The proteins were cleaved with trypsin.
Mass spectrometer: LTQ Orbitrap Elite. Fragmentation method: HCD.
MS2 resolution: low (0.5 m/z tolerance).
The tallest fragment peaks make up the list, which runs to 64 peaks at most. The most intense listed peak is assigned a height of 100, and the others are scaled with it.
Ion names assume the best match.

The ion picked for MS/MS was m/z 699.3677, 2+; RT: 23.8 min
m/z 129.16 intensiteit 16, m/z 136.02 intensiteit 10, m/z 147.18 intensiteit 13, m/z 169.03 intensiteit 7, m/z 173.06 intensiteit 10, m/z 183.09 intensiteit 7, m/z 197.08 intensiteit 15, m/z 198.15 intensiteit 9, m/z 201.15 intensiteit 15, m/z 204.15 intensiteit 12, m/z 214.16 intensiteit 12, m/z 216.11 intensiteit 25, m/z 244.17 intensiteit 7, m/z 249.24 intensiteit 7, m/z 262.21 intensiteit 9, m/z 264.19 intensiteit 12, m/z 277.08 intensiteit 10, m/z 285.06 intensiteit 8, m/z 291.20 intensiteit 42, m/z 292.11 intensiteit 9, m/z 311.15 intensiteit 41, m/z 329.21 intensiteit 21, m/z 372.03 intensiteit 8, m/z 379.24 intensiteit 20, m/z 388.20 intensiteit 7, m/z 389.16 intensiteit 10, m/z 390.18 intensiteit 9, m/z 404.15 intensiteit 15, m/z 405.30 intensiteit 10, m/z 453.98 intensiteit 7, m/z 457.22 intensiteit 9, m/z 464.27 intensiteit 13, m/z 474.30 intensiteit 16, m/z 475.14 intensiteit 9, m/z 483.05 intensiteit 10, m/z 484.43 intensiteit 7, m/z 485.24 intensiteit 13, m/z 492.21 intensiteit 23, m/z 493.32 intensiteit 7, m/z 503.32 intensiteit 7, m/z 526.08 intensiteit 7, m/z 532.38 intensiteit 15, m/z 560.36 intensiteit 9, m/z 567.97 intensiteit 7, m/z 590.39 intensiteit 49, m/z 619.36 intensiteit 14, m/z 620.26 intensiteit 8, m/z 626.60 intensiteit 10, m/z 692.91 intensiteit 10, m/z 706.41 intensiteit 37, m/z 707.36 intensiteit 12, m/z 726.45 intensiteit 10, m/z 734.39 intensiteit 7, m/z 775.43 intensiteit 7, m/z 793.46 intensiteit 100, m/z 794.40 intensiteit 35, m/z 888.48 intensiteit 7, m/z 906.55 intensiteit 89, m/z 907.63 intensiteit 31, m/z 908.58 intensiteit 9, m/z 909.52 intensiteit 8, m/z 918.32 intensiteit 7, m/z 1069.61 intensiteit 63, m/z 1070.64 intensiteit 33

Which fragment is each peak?
793.46 [y(8)], 906.55 [y(9)], 1069.61 [y(10)], 590.39 [y(11)-H2O^2+], 291.20 [y(3)], 311.15 [b(3)-H2O], 706.41 [y(7)], 794.40 [y(8) 13C], 1070.64 [y(10) 13C], 907.63 [y(9) 13C], 492.21 [b(4)], 329.21 [b(3)], 129.16 [y(1)-H2O], 474.30 [b(4)-H2O], 201.15 [b(2)], 532.38 [y(5)], 404.15 [y(4)], 619.36 [y(6)], 464.27 [a(4)], 147.18 [y(1)], 707.36 [y(7) 13C], 204.15 [y(2)], 136.02 [immonium Y], 493.32 [b(4) 13C], 183.09 [b(2)-H2O], 453.98 [y(9)^2+], 388.20 [y(8)-H2O^2+], 888.48 [y(9)-H2O], 775.43 [y(8)-H2O]

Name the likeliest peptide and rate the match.
  LSQYLSSSQISGK | 0.99

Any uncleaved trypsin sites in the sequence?
None.

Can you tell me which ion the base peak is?
The signal at m/z 793.46 corresponds to y(8), namely the last 8 residues (SSSQISGK), charge 1+.

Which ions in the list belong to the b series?
b2, b3 and b4.

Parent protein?
Beta-ketoacyl synthase (Ccel_0976, B8I978, Ruminiclostridium cellulolyticum), residues 1219 to 1231.